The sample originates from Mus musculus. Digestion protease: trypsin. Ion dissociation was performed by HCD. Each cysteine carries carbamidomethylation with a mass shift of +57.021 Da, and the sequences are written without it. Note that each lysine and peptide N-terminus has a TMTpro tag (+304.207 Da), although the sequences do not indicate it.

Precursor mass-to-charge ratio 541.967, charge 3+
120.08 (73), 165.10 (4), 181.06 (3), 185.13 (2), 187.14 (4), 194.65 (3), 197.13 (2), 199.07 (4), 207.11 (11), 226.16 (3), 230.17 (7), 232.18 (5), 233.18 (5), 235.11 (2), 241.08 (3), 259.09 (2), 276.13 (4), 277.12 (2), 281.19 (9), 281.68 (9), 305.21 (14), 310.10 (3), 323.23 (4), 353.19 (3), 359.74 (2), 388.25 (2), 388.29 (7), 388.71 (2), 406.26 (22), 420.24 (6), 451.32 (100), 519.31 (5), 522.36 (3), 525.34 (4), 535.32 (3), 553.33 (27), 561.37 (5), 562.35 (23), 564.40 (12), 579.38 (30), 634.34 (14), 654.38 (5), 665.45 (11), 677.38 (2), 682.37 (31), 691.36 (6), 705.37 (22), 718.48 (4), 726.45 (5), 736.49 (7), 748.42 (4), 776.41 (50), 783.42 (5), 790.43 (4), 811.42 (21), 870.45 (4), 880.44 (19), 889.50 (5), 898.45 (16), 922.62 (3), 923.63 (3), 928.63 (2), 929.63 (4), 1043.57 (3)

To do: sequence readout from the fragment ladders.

Charge 3+ and m/z 541.967 put the neutral mass of the precursor at 1622.879 Da.

The y-ion series, read from the C-terminus, with a start of 19.018 (water plus a proton):
y1 451.32: +432.30 = K(+304.21)
y2 579.38: +128.06 = Q
y3 726.45: +147.07 = F
Beyond the last y ion, up to the whole peptide (MH+): 897.44 = an unread stretch

Series: b; read from: N-terminus; start: a proton (1.007):
b1 406.26: +405.25 = T with the terminal +304.21
b2 553.33: +147.07 = F
b3 682.37: +129.04 = E
b4 811.42: +129.05 = E
b5 898.45: +87.03 = S
Final b -> MH+ less water: 707.43 = an unread stretch

Match: TFEESFQK, calculated mass 1622.880 Da.

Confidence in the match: 0.99
Peak identities: 451.32: y1, 120.08: Imm-F, 682.37: b3, 579.38: y2, 553.33: b2, 562.35: y2-NH3, 406.26: b1, 811.42: b4, 880.44: b5-H2O, 898.45: b5, 305.21: whole tag, 207.11: internal SF-CO, 281.68: y2-NH3(2+), 726.45: y3, 654.38: a3, 783.42: a4, 561.37: y2-H2O, 870.45: a5, 525.34: a2, 276.13: internal FQ, 535.32: b2-H2O, 226.16: y1(2+), 241.08: internal EE-H2O, 235.11: internal SF, 259.09: internal EE, 277.12: internal FE